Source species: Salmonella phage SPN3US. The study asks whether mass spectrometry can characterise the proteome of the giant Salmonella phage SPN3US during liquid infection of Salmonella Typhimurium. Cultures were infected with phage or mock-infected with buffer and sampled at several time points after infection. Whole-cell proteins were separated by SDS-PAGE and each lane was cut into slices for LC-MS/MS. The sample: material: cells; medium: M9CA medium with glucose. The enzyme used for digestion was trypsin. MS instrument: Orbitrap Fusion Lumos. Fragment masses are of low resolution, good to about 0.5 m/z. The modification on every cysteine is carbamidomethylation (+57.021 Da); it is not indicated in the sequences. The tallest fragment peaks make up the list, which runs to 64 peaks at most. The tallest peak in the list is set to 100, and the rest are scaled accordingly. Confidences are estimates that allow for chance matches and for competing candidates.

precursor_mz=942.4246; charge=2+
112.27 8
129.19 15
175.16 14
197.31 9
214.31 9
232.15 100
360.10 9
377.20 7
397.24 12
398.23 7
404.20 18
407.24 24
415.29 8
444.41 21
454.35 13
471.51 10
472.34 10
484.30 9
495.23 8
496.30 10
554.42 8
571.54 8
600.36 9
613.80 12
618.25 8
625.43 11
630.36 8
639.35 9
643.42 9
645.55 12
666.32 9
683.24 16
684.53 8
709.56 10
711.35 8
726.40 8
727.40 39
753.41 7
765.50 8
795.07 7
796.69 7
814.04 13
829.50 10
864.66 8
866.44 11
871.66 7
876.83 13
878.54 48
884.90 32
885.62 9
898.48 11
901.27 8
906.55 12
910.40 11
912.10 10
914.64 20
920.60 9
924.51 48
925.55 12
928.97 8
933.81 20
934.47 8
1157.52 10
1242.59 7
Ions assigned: 175.16 -> y(1); 232.15 -> y(2); 404.20 -> y(4); 630.36 -> y(6); 727.40 -> y(7); 884.90 -> y(15)(2+); 407.24 -> b(3); 726.40 -> b(6); 1157.52 -> b(9); 866.44 -> y(8)-NH3; 1242.59 -> y(11)-NH3
Proposed peptide: DM(+31.99)QFATFQRPPEGDGR, probable, 85%; anything else, unlikely, 15%
Theoretical neutral mass: 1882.8268 Da; Measured neutral mass: 1882.835 Da; Order not fixed by the main ion series: M2-Q3, F4-T6, F7-R9, P11-E12, G13-D14